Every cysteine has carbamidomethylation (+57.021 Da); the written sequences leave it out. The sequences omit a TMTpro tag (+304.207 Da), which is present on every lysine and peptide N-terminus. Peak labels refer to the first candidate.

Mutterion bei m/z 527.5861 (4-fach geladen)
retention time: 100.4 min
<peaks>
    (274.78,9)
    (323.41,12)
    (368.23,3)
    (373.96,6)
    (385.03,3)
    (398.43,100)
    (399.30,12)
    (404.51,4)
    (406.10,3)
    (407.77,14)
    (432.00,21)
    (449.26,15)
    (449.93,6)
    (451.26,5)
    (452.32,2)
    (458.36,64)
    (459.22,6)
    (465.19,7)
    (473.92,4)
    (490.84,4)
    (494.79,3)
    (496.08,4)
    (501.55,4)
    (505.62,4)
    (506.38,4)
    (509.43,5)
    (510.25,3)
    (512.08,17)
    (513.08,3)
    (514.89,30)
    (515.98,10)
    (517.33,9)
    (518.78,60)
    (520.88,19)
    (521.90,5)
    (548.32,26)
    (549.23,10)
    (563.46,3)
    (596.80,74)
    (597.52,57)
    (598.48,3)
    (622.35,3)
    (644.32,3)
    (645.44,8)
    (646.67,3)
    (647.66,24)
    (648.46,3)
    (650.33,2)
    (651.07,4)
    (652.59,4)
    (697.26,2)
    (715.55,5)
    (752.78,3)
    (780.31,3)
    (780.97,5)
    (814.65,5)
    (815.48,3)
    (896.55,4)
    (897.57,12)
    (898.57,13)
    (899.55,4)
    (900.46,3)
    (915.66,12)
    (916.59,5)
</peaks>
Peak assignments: 451.26 [y1] | 548.32 [y2] | 274.78 [y2++] | 596.80 [y5++] | 398.43 [y5+++] | 647.66 [y6++] | 432.00 [y6+++] | 517.33 [b2] | 715.55 [b4] | 814.65 [b5] | 407.77 [b5++] | 915.66 [b6] | 458.36 [b6++] | 897.57 [b6-H2O] | 449.26 [b6-H2O++] | 549.23 [y2 isotope] | 815.48 [b5 isotope] | 916.59 [b6 isotope]
Best hit: VIPTVTPDKPK (confidence 99%)
Elemental formula: C79[13C]21H170N16[15N]6O25; Monoisotopic mass: 2106.3234 Da; Precursor mass error: -3.8 ppm; Share of listed intensity explained: 52%; Bonds covered: 6 of 10; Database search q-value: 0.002; From protein: Zinc finger protein 318 (ZNF318, Q5VUA4); Residues: 837-847; Taxon: Homo sapiens; Observed mass: 2106.315 Da; Residues the ladder does not order: V1-I2, P3-T4, P7-K9

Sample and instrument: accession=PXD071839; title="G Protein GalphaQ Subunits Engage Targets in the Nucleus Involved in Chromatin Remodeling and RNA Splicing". The sample under study is from Homo sapiens. Sample details: strain: HEK293A; material: cells; extract: streptavidin pulldown of biotinylated proteins; multiplexed conditions: Galphaq(Q209L)-TurboID, Galphaq(wild type)-TurboID, TurboID-CaaX control. Proteins were digested with trypsin. The instrument was Orbitrap Fusion, and the fragmentation method was CID. The fragment scans are low resolution (about ±0.5 m/z).